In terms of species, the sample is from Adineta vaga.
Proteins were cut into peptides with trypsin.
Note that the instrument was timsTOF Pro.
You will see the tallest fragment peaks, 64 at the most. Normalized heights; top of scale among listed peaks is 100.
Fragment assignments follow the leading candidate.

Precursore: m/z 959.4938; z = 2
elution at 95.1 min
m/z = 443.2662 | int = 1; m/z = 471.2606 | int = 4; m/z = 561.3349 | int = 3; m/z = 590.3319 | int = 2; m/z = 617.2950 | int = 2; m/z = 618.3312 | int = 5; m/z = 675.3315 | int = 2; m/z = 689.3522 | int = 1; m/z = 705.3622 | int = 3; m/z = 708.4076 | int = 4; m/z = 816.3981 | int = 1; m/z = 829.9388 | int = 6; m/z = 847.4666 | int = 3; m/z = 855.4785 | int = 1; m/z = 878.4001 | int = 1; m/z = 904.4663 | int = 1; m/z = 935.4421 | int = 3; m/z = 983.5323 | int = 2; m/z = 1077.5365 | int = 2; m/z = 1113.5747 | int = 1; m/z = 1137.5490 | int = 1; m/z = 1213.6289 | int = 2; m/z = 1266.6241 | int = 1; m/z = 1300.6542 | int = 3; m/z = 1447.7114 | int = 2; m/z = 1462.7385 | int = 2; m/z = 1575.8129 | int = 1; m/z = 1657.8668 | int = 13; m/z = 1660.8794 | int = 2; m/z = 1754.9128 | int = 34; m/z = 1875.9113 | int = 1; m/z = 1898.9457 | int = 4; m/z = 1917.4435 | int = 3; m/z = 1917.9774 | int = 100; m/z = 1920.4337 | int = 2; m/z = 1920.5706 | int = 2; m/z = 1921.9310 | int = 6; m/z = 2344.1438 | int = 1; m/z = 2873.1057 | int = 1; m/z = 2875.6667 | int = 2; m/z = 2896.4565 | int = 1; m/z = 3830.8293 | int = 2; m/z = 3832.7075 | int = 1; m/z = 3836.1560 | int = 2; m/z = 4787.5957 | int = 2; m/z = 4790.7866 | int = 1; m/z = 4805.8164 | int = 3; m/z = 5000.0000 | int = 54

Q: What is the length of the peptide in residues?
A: Residue count: 16.

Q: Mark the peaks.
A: y5 at 561.3349, y6 at 708.4076, y7 at 855.4785, y8 at 983.5323, y10 at 1213.6289, y11 at 1300.6542, y12 at 1447.7114, y14 at 1657.8668, y15 at 1754.9128, b4 at 471.2606, b5 at 618.3312, b6 at 705.3622, b8 at 935.4421, a4 at 443.2662, a5 at 590.3319, parent at 1917.9774, PLFSTE internal at 675.3315

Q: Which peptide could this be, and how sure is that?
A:
1. YPPLFSTEQFFSSVLR (very strong, 99%)

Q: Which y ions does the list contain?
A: y5, y6, y7, y8, y10, y11, y12, y14 and y15.

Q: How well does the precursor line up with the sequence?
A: The deviation from the calculated m/z of 959.4909 is +3.0 ppm.

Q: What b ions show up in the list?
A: b4, b5, b6 and b8.